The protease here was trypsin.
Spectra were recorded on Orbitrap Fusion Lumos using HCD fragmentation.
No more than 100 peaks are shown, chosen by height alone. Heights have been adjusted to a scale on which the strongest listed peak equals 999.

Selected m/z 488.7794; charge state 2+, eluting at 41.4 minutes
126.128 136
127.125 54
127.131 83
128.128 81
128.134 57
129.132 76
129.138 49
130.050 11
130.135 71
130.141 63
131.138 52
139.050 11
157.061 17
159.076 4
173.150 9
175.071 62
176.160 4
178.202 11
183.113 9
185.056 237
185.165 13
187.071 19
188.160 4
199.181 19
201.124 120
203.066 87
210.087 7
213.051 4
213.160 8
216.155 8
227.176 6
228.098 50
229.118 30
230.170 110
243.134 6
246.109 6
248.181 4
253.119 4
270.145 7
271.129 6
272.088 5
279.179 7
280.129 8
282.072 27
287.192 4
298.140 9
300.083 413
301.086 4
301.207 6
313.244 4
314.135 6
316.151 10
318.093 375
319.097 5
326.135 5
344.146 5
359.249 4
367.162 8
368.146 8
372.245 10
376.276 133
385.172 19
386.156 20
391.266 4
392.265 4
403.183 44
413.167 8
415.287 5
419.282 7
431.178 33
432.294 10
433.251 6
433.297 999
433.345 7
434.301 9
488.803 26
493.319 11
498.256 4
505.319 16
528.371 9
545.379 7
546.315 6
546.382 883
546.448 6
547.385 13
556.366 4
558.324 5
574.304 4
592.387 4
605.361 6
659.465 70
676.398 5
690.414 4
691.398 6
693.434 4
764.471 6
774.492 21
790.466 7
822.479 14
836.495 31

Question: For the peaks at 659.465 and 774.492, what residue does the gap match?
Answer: The gap is 115.027, which matches aspartate (D), residue mass 115.027.

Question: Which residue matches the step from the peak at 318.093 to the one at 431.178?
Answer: It works out to 113.085, which fits leucine or isoleucine (L/I) (residue mass 113.084).

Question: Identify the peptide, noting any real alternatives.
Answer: DSDILGK(tmt)
Probability correct: 98%

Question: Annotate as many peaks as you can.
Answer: 126.128 = reporter ion; 127.125 = reporter ion; 127.131 = reporter ion; 128.128 = reporter ion; 128.134 = reporter ion; 129.132 = reporter ion; 129.138 = reporter ion; 130.135 = reporter ion; 130.141 = reporter ion; 131.138 = reporter ion; 175.071 = a2; 185.056 = b2-H2O; 199.181 = internal IL-CO; 201.124 = internal DI-CO; 203.066 = b2; 227.176 = internal IL; 229.118 = internal DI; 230.170 = cleaved tag; 298.140 = internal SDI-H2O; 300.083 = b3-H2O; 301.086 = b3-H2O M+1; 316.151 = internal SDI; 318.093 = b3; 319.097 = b3 M+1; 359.249 = y1-NH3; 376.276 = y1; 403.183 = a4; 413.167 = b4-H2O; 415.287 = y2-H2O; 431.178 = b4; 433.297 = y2; 434.301 = y2 M+1; 528.371 = y3-H2O; 546.382 = y3; 547.385 = y3 M+1; 659.465 = y4; 774.492 = y5

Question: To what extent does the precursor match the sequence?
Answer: The error is +0.3 ppm relative to the theoretical m/z of 488.7793.

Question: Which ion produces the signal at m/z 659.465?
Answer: m/z: 659.465 | Ion: y4 | Description: the last 4 residues (ILGK), charge 1+